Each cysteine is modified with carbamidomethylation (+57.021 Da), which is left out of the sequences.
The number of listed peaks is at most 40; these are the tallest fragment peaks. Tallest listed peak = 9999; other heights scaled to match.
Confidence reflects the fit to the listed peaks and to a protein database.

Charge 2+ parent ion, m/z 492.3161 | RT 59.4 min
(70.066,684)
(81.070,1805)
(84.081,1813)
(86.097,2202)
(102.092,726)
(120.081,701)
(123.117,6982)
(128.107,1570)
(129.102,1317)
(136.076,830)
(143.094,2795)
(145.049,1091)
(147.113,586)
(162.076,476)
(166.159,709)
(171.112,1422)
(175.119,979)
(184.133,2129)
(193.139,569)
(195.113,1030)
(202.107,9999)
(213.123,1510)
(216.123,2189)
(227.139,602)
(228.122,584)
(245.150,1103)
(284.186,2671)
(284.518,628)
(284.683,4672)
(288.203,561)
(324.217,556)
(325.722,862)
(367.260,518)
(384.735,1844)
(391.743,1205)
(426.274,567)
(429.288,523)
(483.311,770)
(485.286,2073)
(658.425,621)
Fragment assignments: immonium L/I (86.097) | immonium K-NH3 (84.081) | a1 (128.107) | b2 (213.123) | b2-H2O (195.113) | y1 (175.119) | parent-H2O 2+ (483.311) | y5 (658.425)
Possible identities: {"(ac)-IGIEIIKR": "long shot, 30%"}

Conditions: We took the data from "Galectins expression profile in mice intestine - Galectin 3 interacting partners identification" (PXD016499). Source organism: Mus musculus. The study asks whether glycolipid- and galectin-driven (GL-Lect) endocytosis operates in mouse intestinal enterocytes. Galectins in jejunum enterocyte lysates were enriched with lactose beads and identified by MS. His-tagged galectin-3 bound to jejunum (versus PBS alone) was pulled down with Ni-NTA to identify its binding partners. The sample: strain: C57BL/6; material: jejunum enterocytes. Protease: trypsin. Fragmentation was carried out by HCD.